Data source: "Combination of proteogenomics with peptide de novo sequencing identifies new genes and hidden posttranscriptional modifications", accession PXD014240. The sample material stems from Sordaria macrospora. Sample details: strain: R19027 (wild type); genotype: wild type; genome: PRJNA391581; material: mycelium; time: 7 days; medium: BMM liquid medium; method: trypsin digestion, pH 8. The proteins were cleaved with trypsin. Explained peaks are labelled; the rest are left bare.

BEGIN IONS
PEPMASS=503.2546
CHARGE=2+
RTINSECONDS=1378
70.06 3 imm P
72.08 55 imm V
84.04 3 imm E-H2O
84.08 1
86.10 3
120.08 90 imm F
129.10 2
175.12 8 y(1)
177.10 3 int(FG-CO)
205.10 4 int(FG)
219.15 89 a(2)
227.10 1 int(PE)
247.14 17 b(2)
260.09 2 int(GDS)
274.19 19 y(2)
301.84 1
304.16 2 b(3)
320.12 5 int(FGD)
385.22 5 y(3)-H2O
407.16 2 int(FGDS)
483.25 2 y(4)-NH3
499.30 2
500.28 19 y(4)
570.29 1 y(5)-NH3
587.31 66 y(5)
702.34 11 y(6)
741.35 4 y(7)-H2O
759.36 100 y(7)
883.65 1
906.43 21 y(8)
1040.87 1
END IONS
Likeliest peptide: VFGDSPEVR, very strong
PTMs: none
Formula: C44H68N12O15
Mass error: +1.9 ppm
Intensity explained: 98%
Bond coverage: 7 of 8
From protein: Dephospho-CoA kinase (SMACR_06457, A0A8S8ZNR2)
Protein positions: 91-99
Taxon: Sordaria macrospora
Neutral mass: 1004.495 Da